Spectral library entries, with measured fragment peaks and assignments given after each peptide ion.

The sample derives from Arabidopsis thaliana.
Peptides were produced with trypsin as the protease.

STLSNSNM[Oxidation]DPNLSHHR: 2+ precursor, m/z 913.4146
171.076 1 b2-H2O
175.119 14 y1
189.087 3 b2
202.081 1 int(SN)
284.161 10 b3-H2O
288.202 1
302.173 1 b3
310.175 1
312.178 16 y2
371.193 2 b4-H2O
389.201 2 b4
430.728 2
449.237 10 y3
464.144 1 int(SNM[Oxidation]D)
467.223 2
485.236 2 b5-H2O
503.244 1 b5
519.242 1 y4-NH3
536.269 17 y4
547.344 2
555.236 1
578.190 1
587.351 29
590.275 2 b6
624.369 1
648.193 4
649.352 5 y5
662.298 3 y11 2+
665.218 5
687.313 2
719.321 4 y12 2+
730.833 5 y13-CH4SO 2+
754.323 2 y13-NH3 2+
762.832 5 y13 2+
778.306 1
819.879 4
833.365 1
843.431 5 y7-NH3
860.448 100 y7
872.908 14
881.416 36 parent-CH4SO 2+
904.902 23 parent-NH3 2+
927.520 8
948.369 2 b9-H2O
966.385 10 b9
975.476 13 y8
1058.511 2 y9-CH4SO
1122.512 3 y9
1172.548 5 y10-CH4SO
1236.541 6 y10
1237.622 11
1259.583 5 y11-CH4SO
1305.574 1 y11-H2O
1323.582 12 y11
1373.623 4 y12-CH4SO
1437.629 4 y12
1460.665 3 y13-CH4SO
1524.664 6 y13
Conf.: 0.99